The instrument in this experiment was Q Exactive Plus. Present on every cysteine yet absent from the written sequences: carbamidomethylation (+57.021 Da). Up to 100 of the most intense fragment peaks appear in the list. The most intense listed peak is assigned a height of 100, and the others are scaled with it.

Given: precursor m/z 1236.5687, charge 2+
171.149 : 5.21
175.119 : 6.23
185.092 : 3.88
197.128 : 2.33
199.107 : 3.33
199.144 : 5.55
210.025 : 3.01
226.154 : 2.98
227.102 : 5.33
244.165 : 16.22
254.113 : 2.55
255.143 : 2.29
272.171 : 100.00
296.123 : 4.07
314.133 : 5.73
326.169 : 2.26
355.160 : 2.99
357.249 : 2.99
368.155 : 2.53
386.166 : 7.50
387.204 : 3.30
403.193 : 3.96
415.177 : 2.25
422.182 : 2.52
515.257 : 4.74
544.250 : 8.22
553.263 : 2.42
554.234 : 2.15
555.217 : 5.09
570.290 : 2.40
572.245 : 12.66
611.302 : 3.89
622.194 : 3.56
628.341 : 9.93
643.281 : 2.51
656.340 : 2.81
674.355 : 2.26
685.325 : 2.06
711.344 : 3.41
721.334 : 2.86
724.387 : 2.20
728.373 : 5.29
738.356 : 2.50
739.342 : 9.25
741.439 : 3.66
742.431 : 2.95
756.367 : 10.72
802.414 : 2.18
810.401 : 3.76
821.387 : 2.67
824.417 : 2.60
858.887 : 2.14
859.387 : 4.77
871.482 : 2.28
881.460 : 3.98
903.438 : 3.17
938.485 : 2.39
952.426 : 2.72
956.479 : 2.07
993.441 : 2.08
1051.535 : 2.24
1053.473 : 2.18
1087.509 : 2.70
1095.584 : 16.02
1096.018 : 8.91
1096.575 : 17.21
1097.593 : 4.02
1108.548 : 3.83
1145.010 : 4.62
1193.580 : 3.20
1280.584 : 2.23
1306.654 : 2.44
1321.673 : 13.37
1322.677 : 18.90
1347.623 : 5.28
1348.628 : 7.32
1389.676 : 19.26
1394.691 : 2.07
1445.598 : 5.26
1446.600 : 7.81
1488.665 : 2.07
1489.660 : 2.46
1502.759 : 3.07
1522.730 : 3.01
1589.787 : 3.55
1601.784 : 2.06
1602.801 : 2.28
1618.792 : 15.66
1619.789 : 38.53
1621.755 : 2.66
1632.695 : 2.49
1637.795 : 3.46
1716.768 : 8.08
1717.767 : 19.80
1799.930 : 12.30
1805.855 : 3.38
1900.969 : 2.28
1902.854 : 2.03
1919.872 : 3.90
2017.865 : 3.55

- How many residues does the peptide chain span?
  21 residues long.

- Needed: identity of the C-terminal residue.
  R = arginine.

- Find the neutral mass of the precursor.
  Computed: 2471.123 Da. Method: (m/z − 1.00728) × 2.

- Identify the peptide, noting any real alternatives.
  1. LAPSSNWPMS[+79.9663]PEPQEILQDPR [99%]

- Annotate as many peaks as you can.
  272.171: y2
1322.677: y11 isotope
1096.575: y9 isotope
1095.584: y9
1618.792: y14-H3PO4
1321.673: y11
572.245: internal-PSSNW
756.367: b7
628.341: y5
739.342: b7-NH3
1716.768: y14
386.166: internal-PSSN
175.119: y1
728.373: a7
515.257: y4
1097.593: y9 2nd isotope
622.194: internal-PMS[+79.9663]PE
387.204: y3
355.160: internal-EPQ
738.356: b7-H2O
1489.660: y12 isotope
553.263: b6-NH3
570.290: b6
255.143: y2-NH3
415.177: internal-WPM
1053.473: b10-H3PO4
858.887: y14++
1488.665: y12
1902.854: y15

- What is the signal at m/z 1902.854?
  The identity of the m/z 1902.854 peak is y15: the last 15 residues (WPMSPEPQEILQDPR), charge 1+.

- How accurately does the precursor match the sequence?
  The calculated value is m/z 1236.5669, and the resulting error is +1.5 ppm.

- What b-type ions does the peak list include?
  b6 and b7.